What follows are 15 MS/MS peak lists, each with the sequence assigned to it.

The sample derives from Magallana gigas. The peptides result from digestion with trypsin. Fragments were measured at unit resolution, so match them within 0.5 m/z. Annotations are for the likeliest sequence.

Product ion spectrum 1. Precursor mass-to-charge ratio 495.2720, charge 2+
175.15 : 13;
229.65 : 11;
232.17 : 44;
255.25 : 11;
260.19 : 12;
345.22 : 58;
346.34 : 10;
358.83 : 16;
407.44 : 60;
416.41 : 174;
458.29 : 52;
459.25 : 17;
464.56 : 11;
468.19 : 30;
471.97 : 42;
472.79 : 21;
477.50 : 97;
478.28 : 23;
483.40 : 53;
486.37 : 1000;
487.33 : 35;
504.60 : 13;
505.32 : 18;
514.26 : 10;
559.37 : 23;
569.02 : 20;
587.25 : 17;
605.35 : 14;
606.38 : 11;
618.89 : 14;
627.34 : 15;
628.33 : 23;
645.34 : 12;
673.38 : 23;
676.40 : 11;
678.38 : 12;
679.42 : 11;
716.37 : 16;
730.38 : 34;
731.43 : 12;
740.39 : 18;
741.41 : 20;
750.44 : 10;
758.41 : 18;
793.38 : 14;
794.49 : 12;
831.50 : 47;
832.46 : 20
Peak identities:
345.22	y3 +LGR
458.29	y4 +I
559.37	y5 +T
673.38	y6 +N
831.50	y8 +TG
416.41	y8++
628.33	b7-NH3
741.41	b8-NH3
486.37	p-H2O++
459.25	y4 M+1
832.46	y8 M+1
Plausible peptides: {"SATGNTILGR": "probable, 95%"}
PTMs: none; Neutral mass: 988.529 Da

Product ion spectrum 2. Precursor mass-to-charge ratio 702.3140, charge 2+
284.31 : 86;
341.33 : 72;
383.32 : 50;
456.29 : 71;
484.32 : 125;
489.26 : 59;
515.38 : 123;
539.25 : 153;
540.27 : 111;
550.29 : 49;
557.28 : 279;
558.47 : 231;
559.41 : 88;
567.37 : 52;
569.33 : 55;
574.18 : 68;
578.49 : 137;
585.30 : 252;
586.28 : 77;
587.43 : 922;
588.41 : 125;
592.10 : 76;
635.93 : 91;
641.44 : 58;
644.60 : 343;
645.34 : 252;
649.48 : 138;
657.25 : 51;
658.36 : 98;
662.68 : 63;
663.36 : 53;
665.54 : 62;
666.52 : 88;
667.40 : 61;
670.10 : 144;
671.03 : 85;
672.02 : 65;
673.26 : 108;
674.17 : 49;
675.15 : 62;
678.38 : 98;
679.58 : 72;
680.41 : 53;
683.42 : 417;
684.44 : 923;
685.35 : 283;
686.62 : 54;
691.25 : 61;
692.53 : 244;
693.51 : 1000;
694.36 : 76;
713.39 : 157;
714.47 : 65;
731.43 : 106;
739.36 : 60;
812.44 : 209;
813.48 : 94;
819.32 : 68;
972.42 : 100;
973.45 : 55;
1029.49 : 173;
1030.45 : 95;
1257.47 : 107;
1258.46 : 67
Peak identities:
383.32	y3 +VHK
484.32	y4 +T
585.30	y5 +T
713.39	y6 +Q
812.44	y7 +V
972.42	y8 +C[+57.0215]
1029.49	y9 +G
515.38	y9++
587.43	y11++ +GS
644.60	y12++ +D
592.10	b6
691.25	b7 +V
819.32	b8 +Q
1257.47	b12
567.37	y5-H2O
635.93	y12-H2O++
574.18	b6-H2O
673.26	b7-H2O
693.51	p-H2O++
586.28	y5 M+1
674.17	b7-H2O M+1
714.47	y6 M+1
813.48	y7 M+1
973.45	y8 M+1
1030.45	y9 M+1
1258.46	b12 M+1
Plausible peptides: {"DDGSGC[+57.0215]VQTTVHK": "confident, 99%"}
PTMs: carbamidomethylation on C6; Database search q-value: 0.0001; Neutral mass: 1402.613 Da

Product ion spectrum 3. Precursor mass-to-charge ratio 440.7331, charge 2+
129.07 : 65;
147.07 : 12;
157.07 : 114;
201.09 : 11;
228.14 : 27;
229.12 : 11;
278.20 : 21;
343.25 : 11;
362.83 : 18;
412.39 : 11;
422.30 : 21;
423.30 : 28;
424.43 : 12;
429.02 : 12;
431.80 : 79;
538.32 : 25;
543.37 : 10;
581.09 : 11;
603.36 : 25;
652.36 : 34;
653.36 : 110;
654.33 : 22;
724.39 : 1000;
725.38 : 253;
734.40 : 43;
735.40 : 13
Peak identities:
278.20	y2 +MK
538.32	y4 +FI
653.36	y5 +D
724.39	y6 +A
157.07	b2 +GV
228.14	b3 +A
603.36	b6 +DFI
734.40	b7 +M
431.80	p-H2O++
654.33	y5 M+1
725.38	y6 M+1
735.40	b7 M+1
Plausible peptides: {"GVADFIMK": "confident, 99%"}
PTMs: none; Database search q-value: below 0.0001; Neutral mass: 879.452 Da

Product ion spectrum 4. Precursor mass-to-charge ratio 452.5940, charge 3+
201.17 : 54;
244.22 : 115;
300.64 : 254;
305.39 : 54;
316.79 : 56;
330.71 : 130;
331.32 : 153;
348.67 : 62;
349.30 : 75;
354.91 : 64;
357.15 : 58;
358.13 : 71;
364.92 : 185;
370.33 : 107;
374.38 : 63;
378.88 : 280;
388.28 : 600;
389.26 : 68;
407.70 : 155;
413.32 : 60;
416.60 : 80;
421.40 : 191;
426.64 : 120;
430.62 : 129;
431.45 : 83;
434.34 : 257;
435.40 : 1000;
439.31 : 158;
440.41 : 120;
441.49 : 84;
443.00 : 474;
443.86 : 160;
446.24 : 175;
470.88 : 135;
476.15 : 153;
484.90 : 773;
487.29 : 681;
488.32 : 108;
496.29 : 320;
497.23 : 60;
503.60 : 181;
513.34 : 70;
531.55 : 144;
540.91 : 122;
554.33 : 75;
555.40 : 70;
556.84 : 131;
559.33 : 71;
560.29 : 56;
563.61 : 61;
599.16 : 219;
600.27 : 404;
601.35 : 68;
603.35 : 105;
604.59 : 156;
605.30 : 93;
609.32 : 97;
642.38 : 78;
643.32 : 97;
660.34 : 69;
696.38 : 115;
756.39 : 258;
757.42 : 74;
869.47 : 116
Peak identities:
244.22	y2 +PK
331.32	y3 +S
388.28	y4 +G
487.29	y5 +V
600.27	y6 +L
300.64	y6++
357.15	y7++ +L
358.13	b3 +DNK
643.32	b5 +VW
756.39	b6 +L
378.88	b6++
869.47	b7 +L
435.40	b7++
484.90	b8++ +V
513.34	b9++ +G
556.84	b10++ +S
605.30	b11++ +P
439.31	b4-H2O
389.26	y4 M+1
488.32	y5 M+1
601.35	y6 M+1
757.42	b6 M+1
Plausible peptides: {"DNKVWLLVGSPK": "probable, 90%", "TKQELRIDPQK": "unlikely, 5%"}
PTMs: none; Neutral mass: 1354.760 Da

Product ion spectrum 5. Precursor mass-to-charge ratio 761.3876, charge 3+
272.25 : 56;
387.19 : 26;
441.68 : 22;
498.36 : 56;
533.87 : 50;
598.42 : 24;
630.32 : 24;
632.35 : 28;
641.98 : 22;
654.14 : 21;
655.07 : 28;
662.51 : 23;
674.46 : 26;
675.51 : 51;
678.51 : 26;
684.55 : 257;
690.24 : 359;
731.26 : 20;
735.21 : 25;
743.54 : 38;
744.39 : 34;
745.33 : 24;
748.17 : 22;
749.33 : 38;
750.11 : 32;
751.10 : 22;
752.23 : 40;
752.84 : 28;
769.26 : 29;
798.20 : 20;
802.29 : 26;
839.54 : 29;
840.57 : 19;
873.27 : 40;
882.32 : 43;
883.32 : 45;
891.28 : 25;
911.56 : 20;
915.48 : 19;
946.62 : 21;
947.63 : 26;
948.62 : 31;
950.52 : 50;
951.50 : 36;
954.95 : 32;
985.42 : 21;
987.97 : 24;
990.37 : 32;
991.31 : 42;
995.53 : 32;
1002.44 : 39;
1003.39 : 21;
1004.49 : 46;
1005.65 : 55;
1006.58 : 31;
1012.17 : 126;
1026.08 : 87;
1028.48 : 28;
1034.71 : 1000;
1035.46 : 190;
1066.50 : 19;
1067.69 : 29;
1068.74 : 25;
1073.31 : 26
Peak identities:
272.25	y2 +PR
387.19	y3 +D
630.32	y5 +EN
873.27	y7 +NE
1002.44	y8 +E
1034.71	y19++
1003.39	y8 M+1
Plausible peptides: {"TIPEASALSLILAENEENDPR": "probable, 90%"}
PTMs: none; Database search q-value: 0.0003; Protein match: PAN2-PAN3 deadenylation complex catalytic subunit PAN2 (PAN2, K1PF10); Neutral mass: 2281.141 Da

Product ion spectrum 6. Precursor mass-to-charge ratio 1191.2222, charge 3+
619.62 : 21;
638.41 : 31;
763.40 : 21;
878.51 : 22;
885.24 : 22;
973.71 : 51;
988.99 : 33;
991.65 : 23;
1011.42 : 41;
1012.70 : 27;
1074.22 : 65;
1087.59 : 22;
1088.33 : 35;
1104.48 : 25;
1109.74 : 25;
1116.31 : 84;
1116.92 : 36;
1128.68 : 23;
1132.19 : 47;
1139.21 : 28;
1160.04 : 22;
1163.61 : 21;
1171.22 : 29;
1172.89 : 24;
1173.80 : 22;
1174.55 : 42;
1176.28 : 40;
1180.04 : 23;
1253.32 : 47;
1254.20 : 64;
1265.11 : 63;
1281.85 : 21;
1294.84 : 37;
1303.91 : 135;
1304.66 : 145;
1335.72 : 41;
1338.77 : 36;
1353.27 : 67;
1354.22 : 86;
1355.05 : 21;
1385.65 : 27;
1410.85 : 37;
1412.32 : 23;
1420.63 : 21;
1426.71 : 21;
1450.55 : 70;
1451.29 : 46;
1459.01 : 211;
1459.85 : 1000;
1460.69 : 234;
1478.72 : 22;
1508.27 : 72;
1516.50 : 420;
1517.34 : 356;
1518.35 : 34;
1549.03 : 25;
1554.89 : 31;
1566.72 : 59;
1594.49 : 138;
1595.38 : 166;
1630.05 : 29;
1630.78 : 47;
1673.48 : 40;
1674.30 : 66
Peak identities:
763.40	y6
878.51	y7 +D
1426.71	y11
988.99	y16++
1303.91	y22++
1353.27	y23++ +V
1410.85	y24++ +D
1459.01	y25++ +P
1516.50	y26++ +N
1594.49	y28++ +GV
1116.31	y30+++ +SA
638.41	b7-NH3
1163.61	b12-H2O
Plausible peptides: {"LLSAGVNPDVTNEDGLTALHQC[+57.0215]C[+57.0215]IDDNEEMLK": "probable, 90%"}
PTMs: carbamidomethylation on C22 and carbamidomethylation on C23; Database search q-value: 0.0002; Neutral mass: 3570.645 Da

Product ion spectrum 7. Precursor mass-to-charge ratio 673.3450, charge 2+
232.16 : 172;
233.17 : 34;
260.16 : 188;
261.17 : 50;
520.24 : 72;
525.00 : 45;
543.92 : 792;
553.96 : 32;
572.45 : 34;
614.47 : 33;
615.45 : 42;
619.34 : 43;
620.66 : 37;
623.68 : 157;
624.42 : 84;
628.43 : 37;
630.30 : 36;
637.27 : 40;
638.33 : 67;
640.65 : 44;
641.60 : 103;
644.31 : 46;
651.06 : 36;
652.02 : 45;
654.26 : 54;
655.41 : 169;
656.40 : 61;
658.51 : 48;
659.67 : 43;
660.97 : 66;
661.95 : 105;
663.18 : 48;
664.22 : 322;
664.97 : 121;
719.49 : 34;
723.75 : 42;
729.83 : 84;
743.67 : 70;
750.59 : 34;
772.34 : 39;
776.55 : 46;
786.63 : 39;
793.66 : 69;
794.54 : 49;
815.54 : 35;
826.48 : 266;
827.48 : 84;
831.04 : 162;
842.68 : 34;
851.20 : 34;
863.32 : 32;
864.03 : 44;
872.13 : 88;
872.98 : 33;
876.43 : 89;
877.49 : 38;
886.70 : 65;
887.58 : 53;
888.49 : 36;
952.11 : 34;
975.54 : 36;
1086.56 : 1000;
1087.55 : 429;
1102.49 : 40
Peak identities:
628.43	y6
826.48	y8 +PT
1086.56	y10 +PY
543.92	y10++
260.16	b2 +C[+57.0215]V
520.24	b4 +PY
1102.49	b10
232.16	a2
664.22	p-H2O++
827.48	y8 M+1
1087.55	y10 M+1
Plausible peptides: {"C[+57.0215]VPYPTGDVLPK": "probable, 90%"}
PTMs: carbamidomethylation on C1; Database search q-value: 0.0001; Neutral mass: 1344.675 Da

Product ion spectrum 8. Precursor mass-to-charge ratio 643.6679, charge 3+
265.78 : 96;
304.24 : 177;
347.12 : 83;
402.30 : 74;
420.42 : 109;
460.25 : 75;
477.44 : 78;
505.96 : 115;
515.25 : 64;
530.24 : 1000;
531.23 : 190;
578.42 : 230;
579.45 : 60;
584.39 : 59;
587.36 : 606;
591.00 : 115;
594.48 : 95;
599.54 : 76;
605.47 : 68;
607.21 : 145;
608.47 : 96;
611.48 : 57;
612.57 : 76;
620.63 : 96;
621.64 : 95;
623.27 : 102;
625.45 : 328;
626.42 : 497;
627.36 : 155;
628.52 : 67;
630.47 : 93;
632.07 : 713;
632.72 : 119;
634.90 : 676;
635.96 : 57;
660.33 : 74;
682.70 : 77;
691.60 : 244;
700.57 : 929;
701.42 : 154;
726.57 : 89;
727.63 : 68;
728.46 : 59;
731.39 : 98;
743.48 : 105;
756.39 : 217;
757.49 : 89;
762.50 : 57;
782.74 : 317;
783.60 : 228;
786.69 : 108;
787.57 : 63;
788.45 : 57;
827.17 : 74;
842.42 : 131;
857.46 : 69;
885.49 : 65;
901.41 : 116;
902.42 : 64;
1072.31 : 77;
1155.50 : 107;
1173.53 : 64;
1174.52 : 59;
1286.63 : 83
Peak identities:
304.24	y2 +ER
530.24	y4 +PE
265.78	y4++
756.39	y6 +LL
857.46	y7 +T
347.12	b2 +WC[+57.0215]
460.25	b3 +L
660.33	b5 +SL
731.39	b6 +A
901.41	b8 +GL
1173.53	b11 +GNT
587.36	b11++
1286.63	b12 +L
700.57	b13++ +L
477.44	y8-H2O++
505.96	y9-H2O++
591.00	y11-H2O++
726.57	y14-H2O++
1155.50	b11-H2O
578.42	b11-H2O++
626.42	y12-H2O++ or y5-NH3
634.90	b12-H2O++ or y12++
691.60	b13-H2O++ or y13++
531.23	y4 M+1
757.49	y6 M+1
902.42	b8 M+1
1174.52	b11 M+1
Plausible peptides: {"WC[+57.0215]LSLAGLGNTLLPEER": "confident, 99%"}
PTMs: carbamidomethylation on C2; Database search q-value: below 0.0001; Neutral mass: 1927.982 Da

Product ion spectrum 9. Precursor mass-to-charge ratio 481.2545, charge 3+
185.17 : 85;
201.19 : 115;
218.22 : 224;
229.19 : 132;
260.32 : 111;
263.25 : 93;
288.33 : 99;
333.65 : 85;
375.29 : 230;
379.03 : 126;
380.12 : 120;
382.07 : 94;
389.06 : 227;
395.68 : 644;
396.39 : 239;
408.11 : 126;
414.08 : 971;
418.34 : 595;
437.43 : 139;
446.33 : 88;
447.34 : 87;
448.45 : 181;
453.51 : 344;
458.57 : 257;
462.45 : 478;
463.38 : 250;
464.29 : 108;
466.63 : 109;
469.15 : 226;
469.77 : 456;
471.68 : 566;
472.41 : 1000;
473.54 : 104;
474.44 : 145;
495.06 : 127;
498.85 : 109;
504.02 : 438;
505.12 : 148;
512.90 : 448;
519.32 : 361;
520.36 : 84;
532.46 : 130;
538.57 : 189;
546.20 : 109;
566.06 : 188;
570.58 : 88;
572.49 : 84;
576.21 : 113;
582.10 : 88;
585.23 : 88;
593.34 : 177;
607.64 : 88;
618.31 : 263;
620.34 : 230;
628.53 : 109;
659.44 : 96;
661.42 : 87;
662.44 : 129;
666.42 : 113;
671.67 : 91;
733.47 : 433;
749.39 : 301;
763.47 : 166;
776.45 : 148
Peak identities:
418.34	y4
519.32	y5 +T
666.42	y6 +F
185.17	b2 +SP
218.22	b4++ +HL
662.44	b7 +AGV
776.45	b8 +N
462.45	b9++ +F
512.90	b10++ +T
504.02	y10++ or b10-H2O++
520.36	y5 M+1
Plausible peptides: {"SPHLAGVNFTGSVR": "confident, 99%"}
PTMs: none; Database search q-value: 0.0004; Neutral mass: 1440.742 Da

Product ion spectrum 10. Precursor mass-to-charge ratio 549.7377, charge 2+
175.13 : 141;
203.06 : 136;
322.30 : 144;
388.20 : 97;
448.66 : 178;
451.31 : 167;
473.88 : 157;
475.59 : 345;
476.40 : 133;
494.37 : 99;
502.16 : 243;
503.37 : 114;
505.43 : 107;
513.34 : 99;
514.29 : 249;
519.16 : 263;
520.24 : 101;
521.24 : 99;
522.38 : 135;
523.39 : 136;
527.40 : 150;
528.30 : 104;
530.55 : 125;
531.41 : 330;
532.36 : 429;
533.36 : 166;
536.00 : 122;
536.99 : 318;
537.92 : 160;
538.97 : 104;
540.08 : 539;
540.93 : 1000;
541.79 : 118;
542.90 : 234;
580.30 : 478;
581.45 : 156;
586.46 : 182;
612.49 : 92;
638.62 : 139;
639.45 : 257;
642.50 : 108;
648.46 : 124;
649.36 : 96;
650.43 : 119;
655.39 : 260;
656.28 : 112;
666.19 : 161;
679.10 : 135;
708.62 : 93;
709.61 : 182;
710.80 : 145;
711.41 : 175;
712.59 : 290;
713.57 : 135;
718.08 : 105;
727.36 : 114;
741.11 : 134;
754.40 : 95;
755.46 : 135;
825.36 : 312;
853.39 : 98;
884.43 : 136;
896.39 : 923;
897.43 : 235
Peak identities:
322.30	y2 +FR
451.31	y3 +E
580.30	y4 +E
711.41	y5 +M
825.36	y6 +N
896.39	y7 +A
514.29	y8++ +M
203.06	b2 +AM
388.20	b4 +AN
519.16	b5 +M
502.16	b5-NH3
175.13	y1 or a2
540.93	p-H2O++
520.24	b5 M+1
581.45	y4 M+1
897.43	y7 M+1
Plausible peptides: {"AMANMEEFR": "confident, 99%"}
PTMs: none; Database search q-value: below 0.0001; Neutral mass: 1097.461 Da

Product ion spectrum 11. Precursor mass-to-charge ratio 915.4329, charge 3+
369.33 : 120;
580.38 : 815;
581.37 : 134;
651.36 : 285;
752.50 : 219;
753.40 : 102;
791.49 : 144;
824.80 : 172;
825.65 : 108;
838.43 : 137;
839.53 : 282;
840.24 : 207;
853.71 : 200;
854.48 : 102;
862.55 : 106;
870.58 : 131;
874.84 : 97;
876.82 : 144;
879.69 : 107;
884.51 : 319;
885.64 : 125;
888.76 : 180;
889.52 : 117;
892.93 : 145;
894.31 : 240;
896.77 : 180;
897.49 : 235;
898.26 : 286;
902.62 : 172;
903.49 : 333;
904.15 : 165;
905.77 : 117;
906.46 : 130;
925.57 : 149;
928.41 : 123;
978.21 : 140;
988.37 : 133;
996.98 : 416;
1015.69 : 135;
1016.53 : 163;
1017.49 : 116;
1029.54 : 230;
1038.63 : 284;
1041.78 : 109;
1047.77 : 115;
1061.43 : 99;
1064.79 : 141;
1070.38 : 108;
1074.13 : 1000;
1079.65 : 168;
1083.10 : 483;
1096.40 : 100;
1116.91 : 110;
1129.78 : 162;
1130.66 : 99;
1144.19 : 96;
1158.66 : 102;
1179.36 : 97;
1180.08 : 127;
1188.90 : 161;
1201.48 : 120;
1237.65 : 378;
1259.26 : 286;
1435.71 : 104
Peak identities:
369.33	y3 +PPR
580.38	y5 +PN
651.36	y6 +A
1435.71	b11
1047.77	b17++
1083.10	b18++ +A
1188.90	b20++ +PN
1038.63	b17-H2O++
1074.13	b18-H2O++
839.53	a7
752.50	y7 or b6
996.98	y17++ or b16++
581.37	y5 M+1
Plausible peptides: {"LTYVQFDEYFENVENTTAPNPPR": "probable, 90%"}
PTMs: none; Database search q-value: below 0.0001; Neutral mass: 2743.277 Da

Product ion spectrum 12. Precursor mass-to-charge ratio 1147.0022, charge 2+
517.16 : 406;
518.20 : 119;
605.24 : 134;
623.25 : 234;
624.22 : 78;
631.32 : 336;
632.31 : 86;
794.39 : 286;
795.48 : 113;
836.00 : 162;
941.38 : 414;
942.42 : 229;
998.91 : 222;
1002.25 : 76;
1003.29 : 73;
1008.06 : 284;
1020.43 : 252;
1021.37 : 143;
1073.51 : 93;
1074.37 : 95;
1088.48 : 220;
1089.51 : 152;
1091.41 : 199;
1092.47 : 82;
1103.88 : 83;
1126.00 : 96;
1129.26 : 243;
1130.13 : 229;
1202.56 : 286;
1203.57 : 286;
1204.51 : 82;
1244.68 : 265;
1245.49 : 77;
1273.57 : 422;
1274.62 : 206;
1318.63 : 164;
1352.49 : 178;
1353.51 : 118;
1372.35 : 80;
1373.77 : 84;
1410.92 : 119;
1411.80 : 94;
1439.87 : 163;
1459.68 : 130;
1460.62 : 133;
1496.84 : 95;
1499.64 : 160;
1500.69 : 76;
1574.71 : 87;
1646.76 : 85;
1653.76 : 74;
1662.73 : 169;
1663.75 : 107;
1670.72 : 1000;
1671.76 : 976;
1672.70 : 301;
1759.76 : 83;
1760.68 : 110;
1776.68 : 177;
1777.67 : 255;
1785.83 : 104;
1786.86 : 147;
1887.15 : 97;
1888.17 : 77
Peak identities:
517.16	y5
631.32	y6 +N
794.39	y7 +Y
941.38	y8 +F
1088.48	y9 +F
1202.56	y10 +N
1273.57	y11 +A
1459.68	y12 +W
1670.72	y14 +PN
836.00	y14++
1785.83	y15 +D
1008.06	y17++ +QT
623.25	b5
1020.43	b8 +PNW
1091.41	b9 +A
1352.49	b11 +NF
1499.64	b12 +F
1662.73	b13 +Y
1776.68	b14 +N
1653.76	y14-NH3
605.24	b5-H2O
1002.25	b8-H2O
1074.37	b9-NH3
1759.76	b14-NH3
1073.51	y18++ or b9-H2O
518.20	y5 M+1
624.22	b5 M+1
632.31	y6 M+1
795.48	y7 M+1
942.42	y8 M+1
1021.37	b8 M+1
1089.51	y9 M+1
1092.47	b9 M+1
1274.62	y11 M+1
1353.51	b11 M+1
1460.62	y12 M+1
1500.69	b12 M+1
1663.75	b13 M+1
1671.76	y14 M+1
1760.68	b14-NH3 M+1
Plausible peptides: {"FMQTDPNWANFFYNPDTGK": "confident, 99%"}
PTMs: none; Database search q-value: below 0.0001; Neutral mass: 2291.990 Da

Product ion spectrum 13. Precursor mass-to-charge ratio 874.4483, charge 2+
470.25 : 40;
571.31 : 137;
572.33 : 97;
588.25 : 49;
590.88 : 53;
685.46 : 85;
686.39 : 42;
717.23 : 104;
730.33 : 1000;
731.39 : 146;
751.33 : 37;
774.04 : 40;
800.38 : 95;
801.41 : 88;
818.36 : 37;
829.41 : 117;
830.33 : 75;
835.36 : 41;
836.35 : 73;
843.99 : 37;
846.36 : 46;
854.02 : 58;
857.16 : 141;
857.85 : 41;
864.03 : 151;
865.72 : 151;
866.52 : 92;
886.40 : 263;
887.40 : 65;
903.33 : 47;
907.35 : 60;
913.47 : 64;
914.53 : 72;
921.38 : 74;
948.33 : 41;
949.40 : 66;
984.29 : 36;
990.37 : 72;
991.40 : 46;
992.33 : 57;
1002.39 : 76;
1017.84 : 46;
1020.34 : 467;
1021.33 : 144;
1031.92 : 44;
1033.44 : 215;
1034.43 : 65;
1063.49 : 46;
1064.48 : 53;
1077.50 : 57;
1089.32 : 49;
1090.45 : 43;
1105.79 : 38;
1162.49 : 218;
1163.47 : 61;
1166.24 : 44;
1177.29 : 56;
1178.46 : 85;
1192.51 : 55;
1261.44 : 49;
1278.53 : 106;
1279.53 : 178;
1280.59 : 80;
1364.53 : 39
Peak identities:
571.31	y5
685.46	y6 +N
800.38	y7 +D
913.47	y8 +L
1278.53	y11 +SDY
470.25	b5
835.36	b8 +SDY
948.33	b9 +L
1063.49	b10 +D
865.72	p-H2O++
686.39	y6 M+1
Plausible peptides: {"AADLVSDYLDNPSVLR": "probable, 90%"}
PTMs: none; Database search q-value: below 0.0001; Neutral mass: 1746.882 Da

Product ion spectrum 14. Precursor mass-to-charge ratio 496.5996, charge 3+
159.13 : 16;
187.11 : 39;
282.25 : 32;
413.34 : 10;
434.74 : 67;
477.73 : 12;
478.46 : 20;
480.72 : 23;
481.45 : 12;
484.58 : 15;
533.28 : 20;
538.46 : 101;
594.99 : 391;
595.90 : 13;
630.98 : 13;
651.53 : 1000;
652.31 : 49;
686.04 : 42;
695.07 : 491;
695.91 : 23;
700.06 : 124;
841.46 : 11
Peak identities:
480.72	y7++
538.46	y8++ +D
594.99	y9++ +L
651.53	y10++ +I
434.74	y10+++
695.07	y11++ +S
187.11	b2 +VS
413.34	b4 +IL
686.04	y11-H2O++
282.25	b3-H2O
Plausible peptides: {"VSILDNLDKWER": "probable, 90%"}
PTMs: none; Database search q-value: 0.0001; Neutral mass: 1486.777 Da

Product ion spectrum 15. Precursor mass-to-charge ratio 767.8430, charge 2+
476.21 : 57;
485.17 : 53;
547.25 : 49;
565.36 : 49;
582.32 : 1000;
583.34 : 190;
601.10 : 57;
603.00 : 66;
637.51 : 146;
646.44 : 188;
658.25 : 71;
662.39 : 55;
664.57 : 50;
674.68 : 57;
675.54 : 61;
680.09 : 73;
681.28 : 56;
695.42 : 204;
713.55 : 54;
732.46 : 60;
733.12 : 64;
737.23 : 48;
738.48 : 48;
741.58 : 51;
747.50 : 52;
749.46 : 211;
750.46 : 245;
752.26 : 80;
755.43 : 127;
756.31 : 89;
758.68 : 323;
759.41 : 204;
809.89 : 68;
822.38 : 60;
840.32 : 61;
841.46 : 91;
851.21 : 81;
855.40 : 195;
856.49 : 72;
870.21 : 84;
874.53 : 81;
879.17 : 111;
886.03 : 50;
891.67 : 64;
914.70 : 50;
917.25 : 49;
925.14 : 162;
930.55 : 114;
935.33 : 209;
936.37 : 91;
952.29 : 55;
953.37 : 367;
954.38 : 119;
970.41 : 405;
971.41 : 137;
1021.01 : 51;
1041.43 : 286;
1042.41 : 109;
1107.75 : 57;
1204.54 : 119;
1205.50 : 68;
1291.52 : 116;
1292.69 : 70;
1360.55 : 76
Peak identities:
485.17	y3 +YFR
582.32	y4 +P
695.42	y5 +L
855.40	y6 +C[+57.0215]
970.41	y7 +D
1041.43	y8 +A
1204.54	y9 +Y
1291.52	y10 +S
646.44	y10++
840.32	b7
953.37	b8 +L
1360.55	b11 +PYF
637.51	y10-H2O++
476.21	b4-H2O
547.25	b5-H2O
662.39	b6-H2O
822.38	b7-H2O
935.33	b8-H2O
758.68	p-H2O++
583.34	y4 M+1
856.49	y6 M+1
936.37	b8-H2O M+1
954.38	b8 M+1
971.41	y7 M+1
1042.41	y8 M+1
1205.50	y9 M+1
1292.69	y10 M+1
Plausible peptides: {"GWSYADC[+57.0215]LPYFR": "confident, 99%"}
PTMs: carbamidomethylation on C7; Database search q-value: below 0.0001; Neutral mass: 1533.671 Da